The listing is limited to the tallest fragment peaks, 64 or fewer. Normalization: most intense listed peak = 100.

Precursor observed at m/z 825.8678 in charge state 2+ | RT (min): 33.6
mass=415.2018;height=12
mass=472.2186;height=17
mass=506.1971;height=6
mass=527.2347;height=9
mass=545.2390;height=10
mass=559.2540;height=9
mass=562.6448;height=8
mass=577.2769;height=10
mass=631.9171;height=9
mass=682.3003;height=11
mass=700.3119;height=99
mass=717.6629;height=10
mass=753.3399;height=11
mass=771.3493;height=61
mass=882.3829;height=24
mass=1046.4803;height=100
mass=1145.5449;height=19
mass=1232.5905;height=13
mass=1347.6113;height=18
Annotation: [(415.2018, "y4"), (472.2186, "y5"), (700.3119, "y7"), (771.3493, "y8"), (1046.4803, "y10"), (1145.5449, "y11"), (1232.5905, "y12"), (1347.6113, "y13"), (506.1971, "b5"), (682.3003, "y7-H2O"), (753.3399, "y8-H2O"), (882.3829, "y9-NH3"), (545.2390, "PMGTGT internal")]
First choice: GM(ox)VDSVFQAPMGTGTH, probability 99%
Molecular formula: C69H107N19O24S2 | Calculated monoisotopic mass: 1649.7178 Da | Precursor mass error: +2.0 ppm | Explained intensity: 88% | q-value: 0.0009 | Observed mass: 1649.721 Da | Specificity: one end was not made by the enzyme | Order taken from the database: G1-V3, F7-Q8, P10-M11, T13-H16

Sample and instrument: The origin of the sample is Arabidopsis thaliana. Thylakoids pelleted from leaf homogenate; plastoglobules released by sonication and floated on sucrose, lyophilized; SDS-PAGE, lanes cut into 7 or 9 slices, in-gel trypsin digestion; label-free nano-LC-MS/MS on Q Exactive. The proteins underwent trypsin digestion. Note that the instrument was Q Exactive.